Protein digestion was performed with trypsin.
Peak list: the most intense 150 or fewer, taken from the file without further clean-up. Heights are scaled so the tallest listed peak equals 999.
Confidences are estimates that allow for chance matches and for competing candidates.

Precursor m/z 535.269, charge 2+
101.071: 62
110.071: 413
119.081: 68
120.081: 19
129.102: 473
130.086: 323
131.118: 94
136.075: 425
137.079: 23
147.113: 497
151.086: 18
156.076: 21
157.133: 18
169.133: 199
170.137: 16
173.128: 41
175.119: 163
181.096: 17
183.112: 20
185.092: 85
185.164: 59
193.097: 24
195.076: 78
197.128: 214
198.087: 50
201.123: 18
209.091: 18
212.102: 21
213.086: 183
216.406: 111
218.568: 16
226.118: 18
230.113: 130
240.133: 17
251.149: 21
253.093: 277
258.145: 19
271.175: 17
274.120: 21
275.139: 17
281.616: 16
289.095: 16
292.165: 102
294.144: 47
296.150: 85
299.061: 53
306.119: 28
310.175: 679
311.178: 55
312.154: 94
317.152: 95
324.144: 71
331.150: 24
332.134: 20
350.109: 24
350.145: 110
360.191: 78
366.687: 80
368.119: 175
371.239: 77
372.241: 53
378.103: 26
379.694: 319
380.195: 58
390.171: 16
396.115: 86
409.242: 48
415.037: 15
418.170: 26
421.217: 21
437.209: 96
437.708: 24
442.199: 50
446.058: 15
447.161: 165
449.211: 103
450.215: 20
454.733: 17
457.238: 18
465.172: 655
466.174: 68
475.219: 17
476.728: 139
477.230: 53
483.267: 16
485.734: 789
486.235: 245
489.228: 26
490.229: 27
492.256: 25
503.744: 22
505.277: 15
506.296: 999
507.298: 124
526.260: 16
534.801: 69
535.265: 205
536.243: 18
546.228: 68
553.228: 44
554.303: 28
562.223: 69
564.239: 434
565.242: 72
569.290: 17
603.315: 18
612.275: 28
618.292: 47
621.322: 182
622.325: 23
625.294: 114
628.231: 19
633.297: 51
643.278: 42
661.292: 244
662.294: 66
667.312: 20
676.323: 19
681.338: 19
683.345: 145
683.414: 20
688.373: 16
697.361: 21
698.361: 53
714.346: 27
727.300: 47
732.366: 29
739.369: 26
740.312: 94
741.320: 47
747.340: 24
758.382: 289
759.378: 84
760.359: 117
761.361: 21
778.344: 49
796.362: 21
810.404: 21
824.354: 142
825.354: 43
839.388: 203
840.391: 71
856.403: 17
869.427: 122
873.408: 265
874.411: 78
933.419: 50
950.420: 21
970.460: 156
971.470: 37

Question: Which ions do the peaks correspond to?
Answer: 147.113 y1, 310.175 y2, 409.242 y3, 506.296 y4, 621.322 y5, 758.382 y6, 379.694 y6(2+), 873.408 y7, 437.209 y7(2+), 970.460 y8, 485.734 y8(2+), 197.128 b2, 312.154 b3, 449.211 b4, 564.239 b5, 661.292 b6, 331.150 b6(2+), 760.359 b7, 129.102 y1-18, 130.086 y1-17, 292.165 y2-18, 603.315 y5-18, 476.728 y8-18(2+), 294.144 b3-18, 546.228 b5-18, 643.278 b6-18, 169.133 a2, 421.217 a4, 536.243 a5, 633.297 a6, 732.366 a7, 526.260 prec-18(2+), 535.265 prec(2+), 185.092 internal PD-28, 213.086 internal PD, 253.093 internal DH, 350.145 internal PDH, 360.191 internal PVY, 368.119 internal DHD, 465.172 internal PDHD, 475.219 internal DPVY, 562.223 internal PDHDP, 110.071 Imm-H, 136.075 Imm-Y, 137.079 Imm-Y isotope, 170.137 a2 isotope, 311.178 y2 isotope, 380.195 y6(2+) isotope, 437.708 y7(2+) isotope, 450.215 b4 isotope, 466.174 internal PDHD isotope, 477.230 y8-18(2+) isotope, 486.235 y8(2+) isotope, 507.298 y4 isotope, 565.242 b5 isotope, 622.325 y5 isotope, 662.294 b6 isotope, 761.361 b7 isotope, 874.411 y7 isotope, 971.470 y8 isotope

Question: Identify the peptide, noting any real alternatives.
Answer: VPDHDPVYK
Est. probability: 0.99

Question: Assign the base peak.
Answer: m/z 506.296 corresponds to y4, i.e. the last 4 residues (PVYK), charge 1+.